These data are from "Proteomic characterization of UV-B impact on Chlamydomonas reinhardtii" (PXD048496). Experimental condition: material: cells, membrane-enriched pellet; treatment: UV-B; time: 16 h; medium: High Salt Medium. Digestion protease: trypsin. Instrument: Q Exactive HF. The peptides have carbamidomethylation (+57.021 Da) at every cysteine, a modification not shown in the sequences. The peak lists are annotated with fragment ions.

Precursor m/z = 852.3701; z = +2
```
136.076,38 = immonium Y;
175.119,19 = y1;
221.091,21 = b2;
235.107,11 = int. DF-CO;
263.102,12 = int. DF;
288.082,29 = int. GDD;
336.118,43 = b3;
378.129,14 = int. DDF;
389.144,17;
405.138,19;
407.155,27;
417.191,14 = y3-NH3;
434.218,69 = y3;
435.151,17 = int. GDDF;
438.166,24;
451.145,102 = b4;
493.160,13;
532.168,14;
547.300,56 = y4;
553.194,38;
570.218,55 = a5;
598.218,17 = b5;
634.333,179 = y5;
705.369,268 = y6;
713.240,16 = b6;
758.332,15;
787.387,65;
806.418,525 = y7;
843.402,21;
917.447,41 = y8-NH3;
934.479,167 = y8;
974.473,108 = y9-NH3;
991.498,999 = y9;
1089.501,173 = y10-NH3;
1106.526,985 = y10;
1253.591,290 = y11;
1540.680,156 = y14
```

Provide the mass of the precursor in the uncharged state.
Mass (neutral) 1702.726 Da, computed as (m/z − 1.00728) × 2.

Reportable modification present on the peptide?
The answer is no.

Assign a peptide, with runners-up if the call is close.
  YGDDFDGQTASLCVR, probability 99%

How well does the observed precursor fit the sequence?
The calculated m/z equals 852.3701; accordingly, the error equals 0.0 ppm.

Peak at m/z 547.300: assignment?
The ion observed at m/z 547.300 is y4. It represents the last 4 residues (LCVR), charge 1+.